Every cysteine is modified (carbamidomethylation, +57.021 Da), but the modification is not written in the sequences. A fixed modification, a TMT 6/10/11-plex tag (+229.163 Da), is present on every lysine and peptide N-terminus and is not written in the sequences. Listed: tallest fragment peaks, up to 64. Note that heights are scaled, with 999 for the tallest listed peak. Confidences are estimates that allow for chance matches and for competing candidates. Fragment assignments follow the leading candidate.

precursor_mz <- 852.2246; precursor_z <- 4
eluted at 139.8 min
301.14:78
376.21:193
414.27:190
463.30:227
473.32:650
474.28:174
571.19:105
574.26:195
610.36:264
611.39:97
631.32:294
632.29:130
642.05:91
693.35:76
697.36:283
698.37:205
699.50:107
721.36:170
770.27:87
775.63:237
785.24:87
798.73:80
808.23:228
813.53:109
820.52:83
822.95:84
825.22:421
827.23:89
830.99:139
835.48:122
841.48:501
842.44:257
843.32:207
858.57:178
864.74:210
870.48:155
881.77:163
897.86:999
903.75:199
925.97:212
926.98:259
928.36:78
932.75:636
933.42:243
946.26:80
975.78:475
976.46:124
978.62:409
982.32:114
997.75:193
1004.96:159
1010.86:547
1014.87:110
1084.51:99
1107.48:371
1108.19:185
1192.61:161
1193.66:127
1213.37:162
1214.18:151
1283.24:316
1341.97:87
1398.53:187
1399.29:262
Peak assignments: y1 +K (376.21) | y2 +P (473.32) | y3 +H (610.36) | y9 (1192.61) | y10^2 +K (775.63) | y11^2 +V (825.22) | y12^2 +L (881.77) | y14^2 +MT (997.75) | y19^2 (1283.24) | y21^3 +PL (925.97) | b1 +A (301.14) | b4 +SGW (631.32) | b6 +PL (841.48) | b13^2 (822.95) | b16^2 +LVK (1107.48) | b23^3 (978.62) | b24^3 +P (1010.86) | b14-H2O^2 (870.48) | y2 iso1 (474.28) | y3 iso1 (611.39) | b4 iso1 (632.29) | b6 iso1 (842.44) | y9 iso1 (1193.66)
Putative peptide: ASGWPLPTN[Deamidated]EEMTLVKPDGTVLHPK
Certainty: long shot
Competing matches: ASGWPLPTNEEMTLVKPDGTVLHPK with an M+1 precursor - long shot

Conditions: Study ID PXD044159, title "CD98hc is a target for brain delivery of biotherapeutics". Organism: Homo sapiens. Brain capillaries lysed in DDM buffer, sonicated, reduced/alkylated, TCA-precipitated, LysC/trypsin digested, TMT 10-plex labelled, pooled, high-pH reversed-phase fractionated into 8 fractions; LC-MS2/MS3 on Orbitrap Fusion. The peptides come from proteins digested with trypsin. Instrument and fragmentation method: Orbitrap Fusion, CID. Fragment m/z values are accurate only to about 0.5.